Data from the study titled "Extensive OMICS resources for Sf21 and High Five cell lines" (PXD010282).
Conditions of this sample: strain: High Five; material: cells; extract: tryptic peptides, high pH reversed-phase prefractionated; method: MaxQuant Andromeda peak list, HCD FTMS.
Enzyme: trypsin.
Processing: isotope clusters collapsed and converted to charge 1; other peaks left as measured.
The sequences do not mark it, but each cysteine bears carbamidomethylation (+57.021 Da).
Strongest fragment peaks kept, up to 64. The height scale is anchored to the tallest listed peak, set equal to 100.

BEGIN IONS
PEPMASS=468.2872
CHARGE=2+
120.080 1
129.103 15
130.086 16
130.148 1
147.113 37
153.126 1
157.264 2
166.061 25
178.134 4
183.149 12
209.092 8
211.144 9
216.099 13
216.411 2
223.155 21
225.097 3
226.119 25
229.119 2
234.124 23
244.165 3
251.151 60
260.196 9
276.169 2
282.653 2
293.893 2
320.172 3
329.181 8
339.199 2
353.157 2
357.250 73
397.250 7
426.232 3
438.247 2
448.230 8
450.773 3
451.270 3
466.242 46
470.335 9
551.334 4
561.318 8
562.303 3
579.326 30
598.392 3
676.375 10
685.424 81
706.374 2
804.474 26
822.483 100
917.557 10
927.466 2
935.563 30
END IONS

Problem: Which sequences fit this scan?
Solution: LHSQIPIK
Confidence: 99%

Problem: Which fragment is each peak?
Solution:
| m/z | ion |
|---|---|
| 129.103 | y1-H2O |
| 130.086 | y1-NH3 |
| 147.113 | y1 |
| 183.149 | int(IP-CO) |
| 211.144 | int(IP) |
| 216.099 | int(SQ) |
| 223.155 | a2 |
| 225.097 | int(HS) |
| 251.151 | b2 |
| 260.196 | y2 |
| 320.172 | b3-H2O |
| 329.181 | int(SQI) |
| 353.157 | int(HSQ) |
| 357.250 | y3 |
| 426.232 | int(SQIP) |
| 438.247 | a4 |
| 448.230 | b4-H2O |
| 466.242 | b4 |
| 470.335 | y4 |
| 551.334 | a5 |
| 561.318 | b5-H2O |
| 562.303 | b5-NH3 |
| 579.326 | b5 |
| 598.392 | y5 |
| 676.375 | b6 |
| 685.424 | y6 |
| 804.474 | y7-H2O |
| 822.483 | y7 |
| 935.563 | precursor |

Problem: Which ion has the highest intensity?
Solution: What appears at m/z 822.483 is y7, namely the last 7 residues (HSQIPIK), charge 1+.

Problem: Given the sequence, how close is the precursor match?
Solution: With a calculated m/z of 468.2873, the error comes to -0.2 ppm.